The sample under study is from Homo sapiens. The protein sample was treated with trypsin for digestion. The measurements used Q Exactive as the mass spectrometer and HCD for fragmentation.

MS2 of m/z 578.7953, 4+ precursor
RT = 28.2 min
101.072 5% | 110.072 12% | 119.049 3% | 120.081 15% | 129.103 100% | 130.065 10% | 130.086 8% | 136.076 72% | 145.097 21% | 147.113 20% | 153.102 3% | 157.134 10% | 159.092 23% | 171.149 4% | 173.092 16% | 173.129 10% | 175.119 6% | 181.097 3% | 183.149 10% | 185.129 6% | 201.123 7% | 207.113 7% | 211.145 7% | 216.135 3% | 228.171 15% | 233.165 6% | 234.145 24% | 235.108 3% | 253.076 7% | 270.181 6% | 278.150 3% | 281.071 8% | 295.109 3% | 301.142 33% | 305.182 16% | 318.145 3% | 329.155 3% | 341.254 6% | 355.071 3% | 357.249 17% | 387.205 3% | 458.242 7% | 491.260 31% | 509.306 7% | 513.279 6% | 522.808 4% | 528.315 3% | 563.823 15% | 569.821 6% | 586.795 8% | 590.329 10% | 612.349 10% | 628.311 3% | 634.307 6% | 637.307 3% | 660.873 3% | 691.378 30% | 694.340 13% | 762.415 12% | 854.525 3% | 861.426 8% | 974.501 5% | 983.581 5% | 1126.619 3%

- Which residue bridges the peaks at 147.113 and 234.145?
  A difference of 87.032 is observed; it matches serine (S), residue mass 87.032.

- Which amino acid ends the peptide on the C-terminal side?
  Lysine, K.

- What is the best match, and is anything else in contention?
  {"VKLFTAHNNM[+15.9949]TNYATVWASK": "confident, 99%"}

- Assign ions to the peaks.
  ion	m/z
Imm-H	110.07
Imm-F	120.08
y1-H2O	129.10
y1-NH3	130.09
Imm-Y	136.08
int. TA-CO	145.10
y1	147.11
Imm-W	159.09
int. TA	173.09
int. TV-CO	173.13
int. TV	201.12
int. YA-CO	207.11
b2-NH3	211.15
y2-H2O	216.14
b2	228.17
y2	234.15
int. YA	235.11
y3	305.18
b3	341.25
int. TVW	387.21
int. ATVW	458.24
y4	491.26
b9++	513.28
b10++	586.80
y5	590.33
b11-H2O++	628.31
y6	691.38
b12++	694.34
y7	762.42

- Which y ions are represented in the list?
  y1, y2, y3, y4, y5, y6 and y7.